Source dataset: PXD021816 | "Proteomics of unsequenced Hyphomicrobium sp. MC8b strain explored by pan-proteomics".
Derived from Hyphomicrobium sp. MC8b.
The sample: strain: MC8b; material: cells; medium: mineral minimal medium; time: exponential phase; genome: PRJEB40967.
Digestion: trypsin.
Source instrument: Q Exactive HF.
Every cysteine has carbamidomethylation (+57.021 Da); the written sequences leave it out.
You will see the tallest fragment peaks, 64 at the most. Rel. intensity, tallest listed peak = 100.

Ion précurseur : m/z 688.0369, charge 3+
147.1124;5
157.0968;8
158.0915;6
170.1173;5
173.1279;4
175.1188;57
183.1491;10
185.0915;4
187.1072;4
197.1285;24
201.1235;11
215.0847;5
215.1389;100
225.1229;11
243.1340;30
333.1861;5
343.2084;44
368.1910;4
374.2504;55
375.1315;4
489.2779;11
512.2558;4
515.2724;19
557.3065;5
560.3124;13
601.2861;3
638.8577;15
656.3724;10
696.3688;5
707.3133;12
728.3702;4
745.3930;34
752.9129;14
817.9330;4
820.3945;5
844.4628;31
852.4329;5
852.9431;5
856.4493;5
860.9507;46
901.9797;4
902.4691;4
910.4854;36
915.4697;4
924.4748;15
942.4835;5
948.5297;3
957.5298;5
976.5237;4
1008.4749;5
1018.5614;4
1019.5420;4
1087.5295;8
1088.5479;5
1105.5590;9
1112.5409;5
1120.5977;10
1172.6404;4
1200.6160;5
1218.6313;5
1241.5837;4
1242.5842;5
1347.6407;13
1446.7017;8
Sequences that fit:
* EIVSELDRYIVGQADAKR (near certain)
Modifications: none
Molecular formula: C89H148N26O30
Mass error: +1.6 ppm
Marked peaks:
- int. VG, 157.0968
- y1-17, 158.0915
- y1, 175.1188
- int. VS, 187.1072
- a2, 215.1389
- b2-18, 225.1229
- b2, 243.1340
- y3, 374.2504
- y4, 489.2779
- y5, 560.3124
- y11(2+), 638.8577
- y12(2+), 696.3688
- y7-17, 728.3702
- y7, 745.3930
- y13(2+), 752.9129
- y8, 844.4628
- y15-17(2+), 852.4329
- y15(2+), 860.9507
- y16-17(2+), 901.9797
- y16(2+), 910.4854
- b8-18, 924.4748
- b8, 942.4835
- b9-18, 1087.5295
- b9, 1105.5590
- y10, 1120.5977
- b10-18, 1200.6160
- b10, 1218.6313